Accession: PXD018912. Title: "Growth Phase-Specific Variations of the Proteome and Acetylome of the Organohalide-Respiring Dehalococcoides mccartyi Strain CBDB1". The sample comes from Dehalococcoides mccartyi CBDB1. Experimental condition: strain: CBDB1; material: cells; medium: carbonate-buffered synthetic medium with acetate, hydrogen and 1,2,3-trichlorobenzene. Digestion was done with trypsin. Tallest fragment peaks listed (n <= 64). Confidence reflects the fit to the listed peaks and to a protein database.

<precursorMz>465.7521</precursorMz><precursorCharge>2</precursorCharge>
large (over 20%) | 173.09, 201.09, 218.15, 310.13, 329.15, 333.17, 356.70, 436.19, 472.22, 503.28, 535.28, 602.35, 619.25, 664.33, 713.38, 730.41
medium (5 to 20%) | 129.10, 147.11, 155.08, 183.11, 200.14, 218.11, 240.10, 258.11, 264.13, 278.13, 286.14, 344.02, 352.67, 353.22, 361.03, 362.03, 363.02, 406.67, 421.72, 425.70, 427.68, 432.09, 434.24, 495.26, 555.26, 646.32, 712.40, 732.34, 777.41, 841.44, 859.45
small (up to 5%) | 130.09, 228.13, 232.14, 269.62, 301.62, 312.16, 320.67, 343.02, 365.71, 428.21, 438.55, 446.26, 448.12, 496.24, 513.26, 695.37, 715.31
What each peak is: {"y1-H2O": 129.10, "y1-NH3": 130.09, "y1": 147.11, "a2": 173.09, "y2-H2O": 200.14, "b2": 201.09, "y2": 218.15, "internal QV": 228.13, "internal EQ-H2O": 240.10, "internal EQ": 258.11, "internal GID": 286.14, "b3": 329.15, "y3": 333.17, "y7-H2O^2": 356.70, "y7^2": 365.71, "y8-NH3^2": 421.72, "b4": 428.21, "y4": 446.26, "y5": 503.28, "y6": 602.35, "y7-H2O": 712.40, "y7-NH3": 713.38, "y7": 730.41, "y8-H2O": 841.44, "y8": 859.45}
Peptide: AEQVGIDAK
Conf.: probable, 90%
Other candidates: nothing close
Modified residues: none
Formula: C39H67N11O15
Error: +8.4 ppm
Bonds covered: 8 of 8
Protein match: Methyl-accepting transducer domain-containing protein (cbdbA727, A0A916NZ72)
Position in protein: 731-739
Protein's organism: Dehalococcoides mccartyi
Neutral mass: 929.490 Da